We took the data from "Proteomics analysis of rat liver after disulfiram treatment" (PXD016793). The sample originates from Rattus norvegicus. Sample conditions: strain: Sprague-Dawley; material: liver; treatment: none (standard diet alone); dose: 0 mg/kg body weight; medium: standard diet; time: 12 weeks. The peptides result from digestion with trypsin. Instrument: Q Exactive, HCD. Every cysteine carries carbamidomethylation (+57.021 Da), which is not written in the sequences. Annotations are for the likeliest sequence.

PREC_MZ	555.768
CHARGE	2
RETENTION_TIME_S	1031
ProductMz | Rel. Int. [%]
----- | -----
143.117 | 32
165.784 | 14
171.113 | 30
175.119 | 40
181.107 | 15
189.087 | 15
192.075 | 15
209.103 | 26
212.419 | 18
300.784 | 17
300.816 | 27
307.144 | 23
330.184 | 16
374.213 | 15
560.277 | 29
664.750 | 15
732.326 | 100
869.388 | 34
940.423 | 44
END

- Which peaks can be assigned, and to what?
  175.119: y1 +R; 374.213: y3 +AQ; 560.277: y5 +GE; 732.326: y7 +GD; 869.388: y8 +H; 940.423: y9 +A; 171.113: b2 +AV; 143.117: a2; 181.107: int(AH-CO); 209.103: int(AH)

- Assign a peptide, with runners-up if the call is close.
  AVAHGDGEAQR
P(correct): 99%

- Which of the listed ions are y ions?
  y1, y3, y5, y7, y8 and y9.

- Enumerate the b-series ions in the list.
  b2.